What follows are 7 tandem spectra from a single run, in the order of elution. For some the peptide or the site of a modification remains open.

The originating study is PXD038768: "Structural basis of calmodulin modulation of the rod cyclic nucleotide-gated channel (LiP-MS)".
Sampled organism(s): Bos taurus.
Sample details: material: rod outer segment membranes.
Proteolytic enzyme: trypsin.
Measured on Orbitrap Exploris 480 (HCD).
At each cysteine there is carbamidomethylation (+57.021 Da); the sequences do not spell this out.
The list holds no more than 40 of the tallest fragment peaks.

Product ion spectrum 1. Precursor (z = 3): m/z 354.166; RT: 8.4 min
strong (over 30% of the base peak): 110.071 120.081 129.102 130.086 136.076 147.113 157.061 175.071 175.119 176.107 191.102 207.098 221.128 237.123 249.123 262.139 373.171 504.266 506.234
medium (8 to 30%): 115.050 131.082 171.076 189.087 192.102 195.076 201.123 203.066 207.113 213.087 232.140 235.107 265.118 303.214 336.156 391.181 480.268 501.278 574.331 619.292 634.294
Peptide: no reliable match

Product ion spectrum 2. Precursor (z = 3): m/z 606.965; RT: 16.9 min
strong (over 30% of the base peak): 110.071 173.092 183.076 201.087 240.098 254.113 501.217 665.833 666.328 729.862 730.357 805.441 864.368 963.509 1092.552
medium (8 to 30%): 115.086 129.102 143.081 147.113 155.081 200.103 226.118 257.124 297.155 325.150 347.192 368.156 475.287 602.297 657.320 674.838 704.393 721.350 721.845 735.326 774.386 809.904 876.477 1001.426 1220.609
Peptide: EAAAQQQESATTQKAEK
Estimated confidence: 99%
Theoretical neutral mass: 1817.8755 Da; Source protein: Rhodopsin (RHO, P02699)
Peak annotations: internal-AA-CO = 115.086, y1-H2O = 129.102, internal-AA = 143.081, y1 = 147.113, a2 = 173.092, b2-H2O = 183.076, internal-AQ = 200.103, b2 = 201.087, b3-H2O = 254.113, internal-QQ = 257.124, b4-H2O = 325.150, y3 = 347.192, y4 = 475.287, y11-NH3²⁺ = 602.297, y12-H2O²⁺ = 665.833, y12-NH3²⁺ = 666.328, y12²⁺ = 674.838, y6 = 704.393, y13-H2O²⁺ = 729.862, y13-NH3²⁺ = 730.357, y14²⁺ = 774.386, y7 = 805.441, y15²⁺ = 809.904, y8 = 876.477, y9 = 963.509, y10 = 1092.552, y11 = 1220.609

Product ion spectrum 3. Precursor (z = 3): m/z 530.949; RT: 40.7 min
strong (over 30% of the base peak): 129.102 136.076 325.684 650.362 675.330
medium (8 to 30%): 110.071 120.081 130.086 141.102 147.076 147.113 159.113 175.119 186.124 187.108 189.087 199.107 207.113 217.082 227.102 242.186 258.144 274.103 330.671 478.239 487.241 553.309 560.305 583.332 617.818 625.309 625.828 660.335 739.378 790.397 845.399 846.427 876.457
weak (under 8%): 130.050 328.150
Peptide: LKDDDRITLEGSTK
Estimated confidence: 90%
Theoretical neutral mass: 1589.8261 Da; Source protein: Sodium channel regulatory subunit beta-4 (SCN4B, Q08E08)
Peak annotations: y1-H2O = 129.102, y1-NH3 = 130.086, y1 = 147.113, b2 = 242.186, y10²⁺ = 560.305, y11²⁺ = 617.818, y12²⁺ = 675.330, y13²⁺ = 739.378

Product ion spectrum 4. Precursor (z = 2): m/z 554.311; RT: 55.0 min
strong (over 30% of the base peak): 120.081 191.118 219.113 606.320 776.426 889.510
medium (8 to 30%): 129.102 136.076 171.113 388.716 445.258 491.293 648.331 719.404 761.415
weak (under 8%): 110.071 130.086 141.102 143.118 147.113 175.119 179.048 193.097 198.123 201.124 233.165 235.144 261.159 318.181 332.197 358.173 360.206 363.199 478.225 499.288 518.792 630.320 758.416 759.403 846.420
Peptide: AFLGIDSTRK
Estimated confidence: 99%
Theoretical neutral mass: 1106.6084 Da; Source protein: Retinal-specific phospholipid-transporting ATPase ABCA4 (ABCA4, F1MWM0)
Peak annotations: imm. F = 120.081, y1-H2O = 129.102, y1-NH3 = 130.086, internal-LG-CO = 143.118, y1 = 147.113, internal-LG = 171.113, a2 = 191.118, b2 = 219.113, internal-FL-CO = 233.165, internal-FL = 261.159, internal-FLG = 318.181, b3 = 332.197, y6²⁺ = 360.206, y7²⁺ = 388.716, y8²⁺ = 445.258, y4 = 491.293, y9²⁺ = 518.792, y5 = 606.320, y6 = 719.404, y7-H2O = 758.416, y7-NH3 = 759.403, y7 = 776.426, y8 = 889.510

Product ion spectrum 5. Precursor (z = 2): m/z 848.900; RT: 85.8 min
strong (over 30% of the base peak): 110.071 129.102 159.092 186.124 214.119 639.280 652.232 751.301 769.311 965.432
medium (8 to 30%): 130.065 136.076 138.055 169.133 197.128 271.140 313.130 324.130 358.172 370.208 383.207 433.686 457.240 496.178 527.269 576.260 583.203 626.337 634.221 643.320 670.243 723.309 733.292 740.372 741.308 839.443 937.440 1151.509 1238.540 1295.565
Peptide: unidentified

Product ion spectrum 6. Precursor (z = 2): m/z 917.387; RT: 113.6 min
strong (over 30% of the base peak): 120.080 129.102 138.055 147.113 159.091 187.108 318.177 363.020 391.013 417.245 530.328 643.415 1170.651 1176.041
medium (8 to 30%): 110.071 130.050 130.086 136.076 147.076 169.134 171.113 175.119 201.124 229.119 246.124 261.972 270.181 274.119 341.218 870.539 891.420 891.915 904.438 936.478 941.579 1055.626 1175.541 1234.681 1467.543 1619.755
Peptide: no confident match

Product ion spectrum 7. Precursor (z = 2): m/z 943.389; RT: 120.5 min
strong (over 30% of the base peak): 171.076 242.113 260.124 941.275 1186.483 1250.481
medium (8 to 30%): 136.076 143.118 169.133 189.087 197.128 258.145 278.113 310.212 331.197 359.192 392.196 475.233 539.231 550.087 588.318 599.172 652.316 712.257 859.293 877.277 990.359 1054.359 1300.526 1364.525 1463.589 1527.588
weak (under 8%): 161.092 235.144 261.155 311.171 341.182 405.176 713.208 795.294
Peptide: unidentified